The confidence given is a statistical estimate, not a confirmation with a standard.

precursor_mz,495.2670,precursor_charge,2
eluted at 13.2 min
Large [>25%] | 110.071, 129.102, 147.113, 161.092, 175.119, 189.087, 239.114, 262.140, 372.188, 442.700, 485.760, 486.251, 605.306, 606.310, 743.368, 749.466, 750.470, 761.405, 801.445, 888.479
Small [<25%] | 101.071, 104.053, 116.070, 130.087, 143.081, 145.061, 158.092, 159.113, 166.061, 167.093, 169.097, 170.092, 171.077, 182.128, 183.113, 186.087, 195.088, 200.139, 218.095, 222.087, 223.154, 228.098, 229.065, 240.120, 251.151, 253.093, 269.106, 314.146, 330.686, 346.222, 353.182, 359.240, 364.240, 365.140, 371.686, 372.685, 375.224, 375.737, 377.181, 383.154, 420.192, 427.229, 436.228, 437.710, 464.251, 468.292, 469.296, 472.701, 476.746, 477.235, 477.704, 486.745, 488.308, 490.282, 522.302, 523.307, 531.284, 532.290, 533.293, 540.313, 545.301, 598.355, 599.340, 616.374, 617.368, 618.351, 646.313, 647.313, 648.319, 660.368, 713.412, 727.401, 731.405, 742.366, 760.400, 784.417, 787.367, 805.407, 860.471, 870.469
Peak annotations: 147.11 (y1 +K) | 262.14 (y2 +D) | 375.22 (y3 +L) | 488.31 (y4 +L) | 801.45 (y7 +GQQ) | 888.48 (y8 +S) | 189.09 (b2 +TS) | 129.10 (y1-H2O) | 130.09 (y1-NH3) | 598.36 (y5-H2O) | 599.34 (y5-NH3) | 727.40 (y6-NH3) | 784.42 (y7-NH3) | 870.47 (y8-H2O) | 436.23 (y8-NH3^2) | 171.08 (b2-H2O) | 228.10 (b3-H2O) | 161.09 (a2) | 314.15 (internal-GQQ) | 427.23 (internal-GQQL) | 101.07 (Q immonium)
Call: TSGQQLLDK [99%]
PTMs: none
Chemical formula: C41H72N12O16
Calculated monoisotopic mass: 988.5189 Da
Error: +0.5 ppm
Intensity explained: 28%
Bond coverage: 6 of 8
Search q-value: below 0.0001
From protein: Ice-binding protein C-terminal domain-containing protein (Amuc_0789, B2UQ88)
Observed mass: 988.519 Da
Order not shown by the fragments: G3-Q5
Likely also present: NMHDMALR/2 at m/z 494.23, with 175.12 (y1) | 359.24 (y3) | 490.28 (y4) | 605.31 (y5) | 742.37 (y6)

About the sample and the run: In terms of species, the sample is from Akkermansia muciniphila ATCC BAA-835. The digestion used trypsin. Fragmentation by HCD; spectra measured on Orbitrap Exploris 480.